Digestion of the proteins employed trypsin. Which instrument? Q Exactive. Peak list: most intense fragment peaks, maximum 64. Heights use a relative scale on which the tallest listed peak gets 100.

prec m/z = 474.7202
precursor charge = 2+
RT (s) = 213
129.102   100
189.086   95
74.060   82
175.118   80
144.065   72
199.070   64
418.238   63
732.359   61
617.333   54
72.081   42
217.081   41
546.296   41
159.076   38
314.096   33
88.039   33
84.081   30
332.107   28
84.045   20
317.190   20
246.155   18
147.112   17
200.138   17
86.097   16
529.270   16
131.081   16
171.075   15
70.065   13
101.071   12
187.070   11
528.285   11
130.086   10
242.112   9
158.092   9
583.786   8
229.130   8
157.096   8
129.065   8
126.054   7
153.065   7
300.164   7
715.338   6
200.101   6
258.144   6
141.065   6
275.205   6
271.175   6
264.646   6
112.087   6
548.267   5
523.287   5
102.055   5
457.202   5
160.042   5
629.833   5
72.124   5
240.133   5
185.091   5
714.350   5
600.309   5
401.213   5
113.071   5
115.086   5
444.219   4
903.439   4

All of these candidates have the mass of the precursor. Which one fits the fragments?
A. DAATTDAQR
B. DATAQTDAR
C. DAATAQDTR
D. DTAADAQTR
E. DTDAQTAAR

DTDAQTAAR, candidate E.

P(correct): 0.99
Peak labels:
T immonium 74.06
Q-NH3 immonium 84.05
a1 88.04
Q immonium 101.07
R-NH3 immonium 112.09
y1-NH3 158.09
DA-CO internal 159.08
y1 175.12
DA internal 187.07
a2 189.09
b2-H2O 199.07
AQ internal 200.10
b2 217.08
y2-NH3 229.13
y2 246.16
y5-H2O++ 264.65
y3-NH3 300.16
b3-H2O 314.10
y3 317.19
b3 332.11
y4-NH3 401.21
y4 418.24
y5-H2O 528.29
y5-NH3 529.27
y5 546.30
y6-NH3 600.31
y6 617.33
y7-H2O 714.35
y7-NH3 715.34
y7 732.36